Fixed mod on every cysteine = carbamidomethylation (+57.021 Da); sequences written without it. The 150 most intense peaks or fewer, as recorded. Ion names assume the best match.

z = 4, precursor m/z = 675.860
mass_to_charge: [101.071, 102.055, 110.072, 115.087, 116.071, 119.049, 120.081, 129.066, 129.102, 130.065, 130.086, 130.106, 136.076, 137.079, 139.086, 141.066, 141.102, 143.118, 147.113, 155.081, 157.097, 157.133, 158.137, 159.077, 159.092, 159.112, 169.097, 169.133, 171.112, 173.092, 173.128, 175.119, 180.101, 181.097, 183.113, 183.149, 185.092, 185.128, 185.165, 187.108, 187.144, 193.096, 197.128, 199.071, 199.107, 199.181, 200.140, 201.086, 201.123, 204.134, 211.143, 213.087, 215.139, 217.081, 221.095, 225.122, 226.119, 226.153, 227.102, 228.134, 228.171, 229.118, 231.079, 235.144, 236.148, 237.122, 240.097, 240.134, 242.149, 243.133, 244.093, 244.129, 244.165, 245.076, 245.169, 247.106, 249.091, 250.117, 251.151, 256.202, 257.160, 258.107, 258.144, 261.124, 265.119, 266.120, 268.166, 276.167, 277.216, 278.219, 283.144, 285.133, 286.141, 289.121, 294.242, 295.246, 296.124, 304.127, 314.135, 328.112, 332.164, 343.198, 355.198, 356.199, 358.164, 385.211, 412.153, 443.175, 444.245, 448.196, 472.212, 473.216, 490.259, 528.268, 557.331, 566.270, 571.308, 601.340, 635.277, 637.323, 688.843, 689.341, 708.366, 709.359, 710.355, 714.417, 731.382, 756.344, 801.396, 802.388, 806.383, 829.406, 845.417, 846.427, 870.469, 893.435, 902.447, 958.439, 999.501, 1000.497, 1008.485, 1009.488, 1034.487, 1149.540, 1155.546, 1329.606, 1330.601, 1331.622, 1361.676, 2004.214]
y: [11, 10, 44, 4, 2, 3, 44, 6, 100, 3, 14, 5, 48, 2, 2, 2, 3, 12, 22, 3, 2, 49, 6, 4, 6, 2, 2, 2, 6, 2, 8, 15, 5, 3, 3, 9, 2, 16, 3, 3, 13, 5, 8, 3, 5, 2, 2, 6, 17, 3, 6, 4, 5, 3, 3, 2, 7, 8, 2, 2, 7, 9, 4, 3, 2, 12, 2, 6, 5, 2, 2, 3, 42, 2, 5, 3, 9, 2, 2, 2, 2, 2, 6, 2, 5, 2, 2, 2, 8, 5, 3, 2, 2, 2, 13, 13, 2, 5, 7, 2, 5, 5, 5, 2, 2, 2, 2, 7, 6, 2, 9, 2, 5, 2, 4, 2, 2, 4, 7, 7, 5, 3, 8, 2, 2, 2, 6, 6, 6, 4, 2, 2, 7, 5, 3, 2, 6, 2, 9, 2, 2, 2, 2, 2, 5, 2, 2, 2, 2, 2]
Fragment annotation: 102.055 is imm. E | 110.072 is imm. H | 120.081 is imm. F | 129.102 is y1-H2O | 130.086 is y1-NH3 | 130.106 is y1-H2O isotope | 136.076 is imm. Y | 137.079 is imm. Y isotope | 147.113 is y1 | 187.108 is y3++ | 211.143 is b2-NH3 | 226.153 is y2-H2O | 228.171 is b2 | 244.165 is y2 | 245.169 is y2 isotope | 296.124 is internal-PTD-H2O | 314.135 is internal-PTD | 343.198 is b3 | 355.198 is y3-H2O | 356.199 is y3-H2O isotope | 443.175 is internal-PTDE | 444.245 is y4 | 448.196 is internal-YFH | 557.331 is y5 | 571.308 is b5 | 688.843 is b11++ | 689.341 is b11++ isotope | 801.396 is b7 | 902.447 is y8 | 999.501 is y9 | 1000.497 is y9 isotope
Possible identities:
1. VKDLDTEKYFHLVLPTDELAEPK	confident
Modified residues: none
Calculated monoisotopic mass: 2699.4058 Da
Matched intensity: 44%
Cleavages seen: 12 of 22
From protein: Plexin-D1 (PLXND1, Q9Y4D7)
Residues the ladder does not order: V1-K2, L4-D5, T6-E7, K8-H11, L12-L14, T16-E18

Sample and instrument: The sample was prepared from Homo sapiens. Cells fractionated into secreted, cytoplasmic and nuclear proteins; cytoplasmic proteins digested for data-dependent bottom-up LC-MS/MS on a Q Exactive Orbitrap; MaxQuant label-free quantification. Sample conditions: strain: HUVEC (primary human umbilical vein endothelial cells); material: endothelial cells; extract: cytoplasmic protein fraction; treatment: untreated control; method: Q Exactive, data-dependent acquisition, label-free. The sample was digested using trypsin. Fragmentation: HCD.